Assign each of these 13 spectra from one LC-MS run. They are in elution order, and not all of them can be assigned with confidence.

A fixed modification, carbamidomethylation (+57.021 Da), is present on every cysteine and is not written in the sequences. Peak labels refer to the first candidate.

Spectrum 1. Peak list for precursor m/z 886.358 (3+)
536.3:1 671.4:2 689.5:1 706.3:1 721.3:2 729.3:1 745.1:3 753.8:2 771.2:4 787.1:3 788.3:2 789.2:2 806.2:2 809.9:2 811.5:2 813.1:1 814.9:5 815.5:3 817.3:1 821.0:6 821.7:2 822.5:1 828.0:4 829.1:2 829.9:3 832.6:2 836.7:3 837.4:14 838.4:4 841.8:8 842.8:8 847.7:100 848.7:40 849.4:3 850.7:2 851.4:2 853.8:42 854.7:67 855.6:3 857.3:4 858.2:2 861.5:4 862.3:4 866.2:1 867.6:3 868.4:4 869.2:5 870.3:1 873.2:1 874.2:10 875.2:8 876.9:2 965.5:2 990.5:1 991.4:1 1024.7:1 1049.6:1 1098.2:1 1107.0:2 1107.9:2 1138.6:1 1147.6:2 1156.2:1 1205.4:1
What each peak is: b7 at 868.4, b14++ at 857.3, b6-H2O at 721.3, y14++ or b21+++ at 837.4, p-H3PO4+++ at 853.8
Putative peptide: ETNVS(ph)KEDTDQEEKAS(ph)NEDVTK selected as M+1
Reliability: 0.40
Could also be: ETNVS(ph)KEDTDQEEKASNEDVT(ph)K selected as M+1 (prob. 0.20); ET(ph)NVSKEDTDQEEKAS(ph)NEDVTK selected as M+1 (prob. 0.10); something unlisted (prob. 0.30)
The fragments leave the site open.

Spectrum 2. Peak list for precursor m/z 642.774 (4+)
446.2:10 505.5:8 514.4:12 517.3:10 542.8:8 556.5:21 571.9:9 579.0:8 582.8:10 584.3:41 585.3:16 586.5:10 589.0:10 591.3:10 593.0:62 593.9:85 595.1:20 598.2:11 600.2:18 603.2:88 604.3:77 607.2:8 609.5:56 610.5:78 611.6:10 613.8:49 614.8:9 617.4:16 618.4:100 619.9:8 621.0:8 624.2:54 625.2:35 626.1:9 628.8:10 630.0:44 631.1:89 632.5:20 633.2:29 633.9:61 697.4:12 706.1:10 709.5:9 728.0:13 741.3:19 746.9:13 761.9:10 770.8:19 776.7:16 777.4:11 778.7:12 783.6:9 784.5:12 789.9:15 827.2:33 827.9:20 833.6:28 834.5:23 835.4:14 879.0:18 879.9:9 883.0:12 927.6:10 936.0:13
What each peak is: y12++ at 770.8, y14++ +SE at 879.0, y15++ +N at 936.0, y15+++ at 624.2, b6 at 584.3, b7 +L at 697.4, b11++ at 579.0, b15++ at 827.2, b10++ or y12+++ at 514.4, p-H3PO4++++ at 618.4, b6 iso1 at 585.3
Putative peptide: AEKPSALNSEEETHEQS(ph)TEQDK selected as M+1
Reliability: 0.45
Could also be: AEKPSALNSEEETHEQST(ph)EQDK selected as M+1 (prob. 0.20); AEKPSALNSEEET(ph)HEQSTEQDK selected as M+1 (prob. 0.05); something unlisted (prob. 0.30)
The fragments leave the site open.

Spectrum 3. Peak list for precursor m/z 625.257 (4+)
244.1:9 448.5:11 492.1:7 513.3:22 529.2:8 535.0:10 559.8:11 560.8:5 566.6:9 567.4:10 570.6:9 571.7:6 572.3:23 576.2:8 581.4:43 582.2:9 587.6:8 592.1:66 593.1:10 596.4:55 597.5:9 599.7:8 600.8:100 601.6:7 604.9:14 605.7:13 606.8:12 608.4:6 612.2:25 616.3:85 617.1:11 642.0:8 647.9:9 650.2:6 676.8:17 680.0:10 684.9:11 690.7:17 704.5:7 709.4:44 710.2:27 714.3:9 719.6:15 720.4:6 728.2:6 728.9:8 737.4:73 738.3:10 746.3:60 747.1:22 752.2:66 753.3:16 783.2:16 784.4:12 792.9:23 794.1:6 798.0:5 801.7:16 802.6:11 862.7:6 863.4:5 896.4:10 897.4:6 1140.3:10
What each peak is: none made
Putative peptide: not identified

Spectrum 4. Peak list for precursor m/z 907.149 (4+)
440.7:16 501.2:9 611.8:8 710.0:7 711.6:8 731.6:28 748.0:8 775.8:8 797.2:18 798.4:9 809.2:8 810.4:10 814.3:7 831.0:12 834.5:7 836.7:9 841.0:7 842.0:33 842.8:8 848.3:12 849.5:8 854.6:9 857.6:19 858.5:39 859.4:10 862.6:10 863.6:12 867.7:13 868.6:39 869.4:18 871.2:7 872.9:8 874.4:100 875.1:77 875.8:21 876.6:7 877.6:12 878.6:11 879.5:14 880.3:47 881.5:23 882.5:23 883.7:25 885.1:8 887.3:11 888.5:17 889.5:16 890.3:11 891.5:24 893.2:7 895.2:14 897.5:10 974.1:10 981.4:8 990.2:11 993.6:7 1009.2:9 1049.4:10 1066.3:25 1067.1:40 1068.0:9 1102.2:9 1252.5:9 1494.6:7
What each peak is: y8 at 880.3, y8++ at 440.7, y13++ at 731.6, y16++ +SAQ at 874.4, y20++ at 1066.3, y21++ +A at 1102.2, b5 at 501.2, b8 +PAQ at 797.2, y9 or y19-H2O++ at 1009.2, b25++ or y25-H3PO4++ at 1252.5, p-H3PO4++++ at 882.5, b8 iso1 at 798.4, y8 iso1 at 881.5
Putative peptide: DGQAEPAQPEQAAEAPAESSAQPNQLEPGASS(ph)PER selected as M+1
Reliability: 0.65
Could also be: DGQAEPAQPEQAAEAPAESSAQPNQLEPGAS(ph)SPER selected as M+1 (prob. 0.15); DGQAEPAQPEQAAEAPAESSAQPN(deam)QLEPGAS(ph)SPER (prob. 0.05); something unlisted (prob. 0.15)
Source protein: Zinc finger and BTB domain-containing protein 20 (Zbtb20, Q8K0L9); Residues: 401-435

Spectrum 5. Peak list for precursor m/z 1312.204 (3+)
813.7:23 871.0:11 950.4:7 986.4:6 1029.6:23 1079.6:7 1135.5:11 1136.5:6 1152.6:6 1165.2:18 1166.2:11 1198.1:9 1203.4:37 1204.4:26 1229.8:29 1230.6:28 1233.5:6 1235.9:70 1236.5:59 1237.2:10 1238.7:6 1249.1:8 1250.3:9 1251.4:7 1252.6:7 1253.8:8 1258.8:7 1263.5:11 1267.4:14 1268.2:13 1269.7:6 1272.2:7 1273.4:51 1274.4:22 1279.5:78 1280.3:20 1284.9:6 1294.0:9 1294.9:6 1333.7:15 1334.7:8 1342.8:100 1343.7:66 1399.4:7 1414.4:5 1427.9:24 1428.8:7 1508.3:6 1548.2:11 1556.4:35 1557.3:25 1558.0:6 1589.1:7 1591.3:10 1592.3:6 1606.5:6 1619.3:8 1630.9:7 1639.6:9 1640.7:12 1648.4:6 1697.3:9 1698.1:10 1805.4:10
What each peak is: y9 at 950.4, y10 +E at 1079.6, y15++ at 871.0, y18++ +SET at 1029.6, y21++ +GTL at 1165.2, y22++ +E at 1229.8, y23++ +E at 1294.0, y24++ +P at 1342.8, y25++ +L at 1399.4, y26++ +G at 1427.9, y28++ +PC at 1556.4, y29++ +S(ph) at 1639.6, y30++ +D at 1697.3, y33+++ +PSQ at 1235.9, b14 at 1606.5, y24-H2O++ at 1333.7, y30-H3PO4++ at 1648.4, b23-H3PO4++ at 1249.1, b27-H3PO4++ at 1508.3, b27-H2O++ at 1548.2, y33-H3PO4+++ or y32+++ at 1203.4, p-H3PO4+++ at 1279.5
Putative peptide: NN(deam)PSQDS(ph)PCGLPEEGTLSETDRETCEQASTESATR
Reliability: 0.35
Could also be: NNPSQDS(ph)PCGLPEEGTLSETDRETCEQASTESATR selected as M+1 (prob. 0.20); N(deam)NPSQDS(ph)PCGLPEEGTLSETDRETCEQASTESATR (prob. 0.15); NNPSQ(deam)DS(ph)PCGLPEEGTLSETDRETCEQASTESATR (prob. 0.10)
Deamidation and a 13C precursor both add about 1 Da.
Source protein: DDB1- and CUL4-associated factor 6 (Dcaf6, Q9DC22); Residues: 578-612

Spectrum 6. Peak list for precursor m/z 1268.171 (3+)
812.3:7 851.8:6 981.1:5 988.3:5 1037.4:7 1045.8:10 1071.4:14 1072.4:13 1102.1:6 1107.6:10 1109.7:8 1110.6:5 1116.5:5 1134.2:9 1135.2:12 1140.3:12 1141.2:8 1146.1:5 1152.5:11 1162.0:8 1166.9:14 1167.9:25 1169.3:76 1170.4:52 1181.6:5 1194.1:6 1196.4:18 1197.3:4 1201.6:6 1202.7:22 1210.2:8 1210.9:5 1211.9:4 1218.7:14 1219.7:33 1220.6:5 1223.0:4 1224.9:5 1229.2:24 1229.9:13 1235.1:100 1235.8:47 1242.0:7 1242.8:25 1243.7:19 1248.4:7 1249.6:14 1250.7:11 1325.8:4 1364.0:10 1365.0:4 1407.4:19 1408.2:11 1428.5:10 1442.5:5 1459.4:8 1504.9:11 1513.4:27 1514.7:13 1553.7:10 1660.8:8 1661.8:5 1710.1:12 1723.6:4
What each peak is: y10 at 1116.5, y18++ at 981.1, y19++ +E at 1045.8, y22++ +PAE at 1194.1, y23++ +P at 1242.8, y26++ +GQG at 1364.0, y29++ +PDS at 1513.4, y32++ +PS(ph)E at 1710.1, y32+++ at 1140.3, y32-H3PO4++ at 1660.8, b23-H3PO4++ at 1223.0, y27++ or b26++ at 1407.4, p-H3PO4+++ at 1235.1
Putative peptide: NST(ph)PS(ph)EPDSGQGPPAEEEEGEEEAAKEEAEAQGVR selected as M+2
Reliability: 0.30
Could also be: NS(ph)T(ph)PSEPDSGQGPPAEEEEGEEEAAKEEAEAQGVR selected as M+2 (prob. 0.25); NS(ph)TPS(ph)EPDSGQGPPAEEEEGEEEAAKEEAEAQGVR selected as M+2 (prob. 0.15); something unlisted (prob. 0.30)
The fragments leave the site open.

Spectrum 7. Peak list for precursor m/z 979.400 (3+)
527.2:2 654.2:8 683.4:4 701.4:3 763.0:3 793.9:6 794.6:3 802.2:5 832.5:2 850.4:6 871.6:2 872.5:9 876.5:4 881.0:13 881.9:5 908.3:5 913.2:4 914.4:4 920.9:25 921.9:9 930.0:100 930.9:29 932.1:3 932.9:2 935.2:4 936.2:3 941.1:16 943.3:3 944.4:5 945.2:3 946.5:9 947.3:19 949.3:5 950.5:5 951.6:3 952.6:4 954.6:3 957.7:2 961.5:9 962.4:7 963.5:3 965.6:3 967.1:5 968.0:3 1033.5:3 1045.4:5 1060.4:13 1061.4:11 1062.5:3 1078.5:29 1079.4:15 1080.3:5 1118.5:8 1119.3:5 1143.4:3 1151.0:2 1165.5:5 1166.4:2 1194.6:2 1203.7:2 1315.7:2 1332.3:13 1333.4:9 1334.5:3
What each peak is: y10 at 1332.3, y13++ +GTI at 802.2, y16++ +PSA at 930.0, y19++ +DYV at 1118.5, b7 at 701.4, b10 +DYV at 1078.5, y15-H2O++ at 872.5, y16-H2O++ at 920.9, b9-H2O at 961.5, y16-H3PO4++ or y15++ at 881.0, b10 iso1 at 1079.4, y10 iso1 at 1333.4
Putative peptide: TEATQGLDYVPSAGTIS(ph)PTS(ph)S(ph)LEEDK
Reliability: 0.50
Could also be: TEATQGLDYVPSAGTIS(ph)PT(ph)SS(ph)LEEDK (prob. 0.10); TEATQGLDYVPSAGTIS(ph)PT(ph)S(ph)SLEEDK (prob. 0.10); TEATQGLDYVPSAGT(ph)ISPTS(ph)S(ph)LEEDK (prob. 0.05); something unlisted (prob. 0.25)
The fragments leave the site open.

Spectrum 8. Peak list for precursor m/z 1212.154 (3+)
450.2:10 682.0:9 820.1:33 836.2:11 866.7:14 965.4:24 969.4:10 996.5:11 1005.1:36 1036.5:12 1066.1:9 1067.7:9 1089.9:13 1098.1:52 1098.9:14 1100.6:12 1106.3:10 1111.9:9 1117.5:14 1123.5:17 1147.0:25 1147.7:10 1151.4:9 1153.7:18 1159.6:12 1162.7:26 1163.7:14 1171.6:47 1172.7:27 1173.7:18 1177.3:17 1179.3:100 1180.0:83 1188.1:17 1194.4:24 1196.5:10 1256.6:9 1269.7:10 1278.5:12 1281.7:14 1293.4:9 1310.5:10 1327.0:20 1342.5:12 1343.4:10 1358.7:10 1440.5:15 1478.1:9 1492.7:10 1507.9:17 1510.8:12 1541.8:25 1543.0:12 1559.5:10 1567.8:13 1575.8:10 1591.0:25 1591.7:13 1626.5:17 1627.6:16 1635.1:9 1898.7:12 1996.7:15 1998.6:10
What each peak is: y4 at 450.2, y9 at 965.4, y10 +A at 1036.5, y11 +S at 1123.5, y13 +GT at 1281.7, y15 +NN(deam) at 1510.8, y16++ +Q at 820.1, y19++ +DAI at 969.4, y20++ +A at 1005.1, y22++ +GE at 1098.1, y23++ +F at 1171.6, y25++ +DV at 1278.5, b10 at 1194.4, b11 +V at 1293.4, b12 +F at 1440.5, b14 +GE at 1626.5, b18 at 1996.7, b23++ at 1256.6, y15-H2O at 1492.7, y25-H2O++ at 1269.7, b12-H3PO4 at 1342.5, b18-H3PO4 at 1898.7, b10-NH3 or b21++ at 1177.3, p-H3PO4+++ at 1179.3, b12-H3PO4 iso1 at 1343.4, b14 iso1 at 1627.6
Putative peptide: LSQT(ph)ASEDS(ph)DVFGEADAIQNN(deam)GTSAEDTAVTDSK
Reliability: 0.70
Could also be: LSQT(ph)ASEDS(ph)DVFGEADAIQN(deam)NGTSAEDTAVTDSK (prob. 0.15)
Source protein: Myelin basic protein (Mbp, P04370); Residues: 35-68

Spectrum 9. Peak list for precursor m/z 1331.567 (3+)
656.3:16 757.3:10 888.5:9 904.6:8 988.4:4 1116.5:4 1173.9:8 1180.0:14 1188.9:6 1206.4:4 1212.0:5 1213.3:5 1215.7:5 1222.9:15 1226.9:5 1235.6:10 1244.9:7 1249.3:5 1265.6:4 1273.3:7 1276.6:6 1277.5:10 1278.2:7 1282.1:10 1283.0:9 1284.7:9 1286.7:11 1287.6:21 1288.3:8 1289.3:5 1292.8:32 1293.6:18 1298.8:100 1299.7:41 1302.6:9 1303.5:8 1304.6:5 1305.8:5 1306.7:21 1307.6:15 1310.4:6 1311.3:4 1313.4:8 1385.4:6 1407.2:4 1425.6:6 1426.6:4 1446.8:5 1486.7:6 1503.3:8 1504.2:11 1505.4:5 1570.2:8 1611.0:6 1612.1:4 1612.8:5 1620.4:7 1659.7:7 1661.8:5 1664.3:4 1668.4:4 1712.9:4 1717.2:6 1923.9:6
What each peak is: y6 at 656.3, y7 +T at 757.3, y8 +M at 888.5, y10 +EV at 1116.5, y12 +GN at 1287.6, y24++ at 1292.8, y31+++ at 1180.0, b21++ at 1244.9, b30++ at 1717.2, y14-NH3 at 1486.7, b29-H2O++ at 1659.7, b30-H3PO4++ at 1668.4, p-H3PO4+++ at 1298.8
Putative peptide: IDEPNT(ph)PYHNM(ox)IGDDEDAYSDSEGNEVMTPDILAK selected as M+1
Reliability: 0.35
Could also be: IDEPNTPY(ph)HNM(ox)IGDDEDAYSDSEGNEVMTPDILAK selected as M+1 (prob. 0.30); IDEPNTPYHNM(ox)IGDDEDAYS(ph)DSEGNEVMTPDILAK selected as M+1 (prob. 0.10); IDEPNTPYHNM(ox)IGDDEDAY(ph)SDSEGNEVMTPDILAK selected as M+1 (prob. 0.10); something unlisted (prob. 0.15)
The fragments leave the site open.

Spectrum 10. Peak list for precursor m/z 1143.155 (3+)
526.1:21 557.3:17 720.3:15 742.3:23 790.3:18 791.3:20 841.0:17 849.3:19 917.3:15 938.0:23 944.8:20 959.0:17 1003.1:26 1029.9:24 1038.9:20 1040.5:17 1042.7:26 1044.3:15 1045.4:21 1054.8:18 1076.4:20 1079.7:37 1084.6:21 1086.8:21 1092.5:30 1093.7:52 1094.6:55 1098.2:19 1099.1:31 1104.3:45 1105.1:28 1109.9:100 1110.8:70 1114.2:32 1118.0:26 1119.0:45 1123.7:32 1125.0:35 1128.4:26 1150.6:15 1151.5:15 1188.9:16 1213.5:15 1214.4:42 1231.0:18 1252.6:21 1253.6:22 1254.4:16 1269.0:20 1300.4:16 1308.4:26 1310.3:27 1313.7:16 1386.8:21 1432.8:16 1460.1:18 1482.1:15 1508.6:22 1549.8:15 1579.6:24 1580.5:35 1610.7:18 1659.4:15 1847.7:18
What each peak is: b11 at 1150.6, b13 +SA at 1308.4, b29+++ at 1094.6, y20-H3PO4++ at 1119.0, b10-NH3 at 1076.4, b8 or b17++ at 849.3
Putative peptide: MPSGTSQCEDGSAGGFQHLDMHS(ph)EKRQLEK
Reliability: 0.40
Could also be: LYQSAGGMPGGMPGGFPGGGAPPSGGASS(ph)GPTIEEVD selected as M+1 (prob. 0.10); LYQSAGGMPGGMPGGFPGGGAPPSGGAS(ph)SGPTIEEVD selected as M+1 (prob. 0.05); something unlisted (prob. 0.45)

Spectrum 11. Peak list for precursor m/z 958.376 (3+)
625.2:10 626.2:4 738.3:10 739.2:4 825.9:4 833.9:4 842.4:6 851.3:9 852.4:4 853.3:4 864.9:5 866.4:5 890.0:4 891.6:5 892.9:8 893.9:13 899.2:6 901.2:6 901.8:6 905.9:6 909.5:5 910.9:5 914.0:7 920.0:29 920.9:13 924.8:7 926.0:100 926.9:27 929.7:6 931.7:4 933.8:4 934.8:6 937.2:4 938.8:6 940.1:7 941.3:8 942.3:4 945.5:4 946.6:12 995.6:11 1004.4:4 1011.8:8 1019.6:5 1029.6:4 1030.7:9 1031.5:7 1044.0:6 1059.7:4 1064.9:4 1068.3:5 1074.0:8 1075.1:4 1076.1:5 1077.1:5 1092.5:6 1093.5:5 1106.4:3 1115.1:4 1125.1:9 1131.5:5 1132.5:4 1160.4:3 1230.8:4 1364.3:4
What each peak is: none made
Putative peptide: no confident match

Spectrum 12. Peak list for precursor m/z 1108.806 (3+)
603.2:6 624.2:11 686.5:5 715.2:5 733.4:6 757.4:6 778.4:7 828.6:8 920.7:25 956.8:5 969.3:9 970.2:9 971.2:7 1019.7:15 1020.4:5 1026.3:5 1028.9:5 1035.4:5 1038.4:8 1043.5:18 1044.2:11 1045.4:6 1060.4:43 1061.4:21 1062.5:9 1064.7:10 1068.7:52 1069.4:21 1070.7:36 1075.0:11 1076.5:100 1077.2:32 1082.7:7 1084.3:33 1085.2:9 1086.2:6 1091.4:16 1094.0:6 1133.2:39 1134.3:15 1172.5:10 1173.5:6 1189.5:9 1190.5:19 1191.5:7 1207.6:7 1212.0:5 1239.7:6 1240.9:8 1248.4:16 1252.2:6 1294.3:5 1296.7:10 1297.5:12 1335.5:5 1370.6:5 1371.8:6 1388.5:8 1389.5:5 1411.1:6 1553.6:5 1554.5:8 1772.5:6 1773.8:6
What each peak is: y6 at 686.5, y7 +A at 757.4, y13 at 1553.6, y17++ at 969.3, y19++ +PT at 1068.7, y20++ +E at 1133.2, y23++ +GGV at 1239.7, y24++ +N at 1296.7, b7 at 733.4, b12 at 1189.5, b19++ at 970.2, b23++ at 1240.9, y10-NH3 at 1091.4, y20-H3PO4++ at 1084.3, y23-H3PO4++ at 1190.5, b7-H2O at 715.2, b11-NH3 at 1043.5, b12-NH3 at 1172.5, b14-NH3 at 1370.6, y19-H3PO4++ or y18++ at 1019.7, b11 or b20++ at 1060.4, p-H3PO4+++ at 1076.5, b12-NH3 iso1 at 1173.5
Putative peptide: DTSSNDINGGVEPTPSTVS(ph)T(ph)PS(ph)PSADLLGLR
Reliability: 0.20
Could also be: DTSSNDINGGVEPTPST(ph)VST(ph)PS(ph)PSADLLGLR (prob. 0.10); DTSSNDINGGVEPTPS(ph)TVST(ph)PS(ph)PSADLLGLR (prob. 0.05); DTSSNDINGGVEPTPST(ph)VS(ph)TPS(ph)PSADLLGLR (prob. 0.05); something unlisted (prob. 0.60)
The fragments leave the site open.

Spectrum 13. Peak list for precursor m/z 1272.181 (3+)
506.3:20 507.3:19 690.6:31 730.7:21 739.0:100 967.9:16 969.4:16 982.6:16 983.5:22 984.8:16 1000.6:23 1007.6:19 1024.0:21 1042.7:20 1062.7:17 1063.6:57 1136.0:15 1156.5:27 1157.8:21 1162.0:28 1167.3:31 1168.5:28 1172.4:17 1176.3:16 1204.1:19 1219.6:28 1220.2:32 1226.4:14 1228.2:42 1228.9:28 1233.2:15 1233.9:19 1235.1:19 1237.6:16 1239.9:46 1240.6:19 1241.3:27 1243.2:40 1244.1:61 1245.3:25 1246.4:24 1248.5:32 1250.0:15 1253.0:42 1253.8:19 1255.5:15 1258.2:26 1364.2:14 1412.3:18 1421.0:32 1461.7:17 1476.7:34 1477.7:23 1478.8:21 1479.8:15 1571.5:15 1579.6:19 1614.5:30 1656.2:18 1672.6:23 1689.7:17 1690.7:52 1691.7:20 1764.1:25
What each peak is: y4 at 506.3, y9 at 1000.6, y10 +S(ph) at 1167.3, y12++ +PD at 690.6, y13 +P at 1476.7, y13++ at 739.0, y20++ at 1176.3, y21++ +S at 1219.6, y22++ +G at 1248.5, y26++ at 1412.3, b16 at 1689.7, y9-H2O at 982.6, b11-NH3 at 1245.3, b16-NH3 at 1672.6, y10 iso1 at 1168.5, b11-NH3 iso1 at 1246.4, y13 iso1 at 1477.7
Putative peptide: AEEEECENDGVGGSLLCS(ph)YGTPPDS(ph)PGNLLSFPR selected as M+1
Reliability: 0.40
Could also be: AEEEECEN(deam)DGVGGSLLCSY(ph)GTPPDS(ph)PGNLLSFPR (prob. 0.10); AEEEECENDGVGGSLLCSYGT(ph)PPDS(ph)PGNLLSFPR selected as M+1 (prob. 0.10); AEEEECENDGVGGS(ph)LLCSYGTPPDS(ph)PGNLLSFPR selected as M+1 (prob. 0.05); something unlisted (prob. 0.35)

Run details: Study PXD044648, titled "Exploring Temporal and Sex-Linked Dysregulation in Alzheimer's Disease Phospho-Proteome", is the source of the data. Species sampled: Mus musculus. The protein sample was treated with trypsin for digestion. How were the spectra acquired? On LTQ Orbitrap Elite, using CID. The fragment scans are low resolution (about ±0.5 m/z).